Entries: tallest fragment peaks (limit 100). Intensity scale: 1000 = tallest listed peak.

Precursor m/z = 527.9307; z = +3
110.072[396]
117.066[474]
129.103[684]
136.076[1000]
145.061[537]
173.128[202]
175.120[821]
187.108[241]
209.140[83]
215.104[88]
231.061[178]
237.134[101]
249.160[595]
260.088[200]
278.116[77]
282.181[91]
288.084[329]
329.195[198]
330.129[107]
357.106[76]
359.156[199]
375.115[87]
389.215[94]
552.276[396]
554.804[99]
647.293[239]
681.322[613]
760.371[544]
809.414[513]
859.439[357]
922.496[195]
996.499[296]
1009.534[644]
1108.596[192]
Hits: {"SGDDVVSLKEYVDR": 0.99}
Formula: C67H108N18O26
Monoisotopic mass: 1580.7682 Da
Mass error: +1.3 ppm
Intensity explained: 63%
From protein: Heat shock protein 90 (BN1205_082150, A0A0F7V6Y1)
Protein positions: 447-460
Protein's organism: Toxoplasma gondii
Precursor neutral mass: 1580.770 Da
Residues whose order the peaks leave open: S1-G2, V12-D13
What each peak is: 117.066 [a2]; 136.076 [Y immonium]; 145.061 [b2]; 175.120 [y1]; 187.108 [VS internal]; 215.104 [DV internal]; 231.061 [DD internal]; 260.088 [b3]; 288.084 [GDD internal]; 330.129 [DDV internal]; 357.106 [b4-H2O]; 375.115 [b4]; 389.215 [y3]; 552.276 [y4]; 554.804 [y9^2+]; 681.322 [y5]; 809.414 [y6]; 922.496 [y7]; 1009.534 [y8]; 1108.596 [y9]

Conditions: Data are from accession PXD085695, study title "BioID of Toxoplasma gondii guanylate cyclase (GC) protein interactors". Taxonomy: Toxoplasma gondii RH. The study looks for proteins that interact with the Toxoplasma gondii guanylate cyclase (GC) complex using BioID proximity labeling. Tachyzoites expressing endogenously tagged GC-BirA-3HA and parental untagged tachyzoites were labeled with biotin, and biotinylated proteins were captured on streptavidin beads and identified by LC-MS/MS, with two biological replicates per line. Sample conditions: strain: RH; material: tachyzoites (purified from human foreskin fibroblasts); treatment: biotin 160 µM; time: 18 h; medium: D10 medium on human foreskin fibroblasts; extract: streptavidin pull-down of biotinylated proteins, on-bead trypsin digest. Proteolytic enzyme: trypsin. Which instrument? Q Exactive.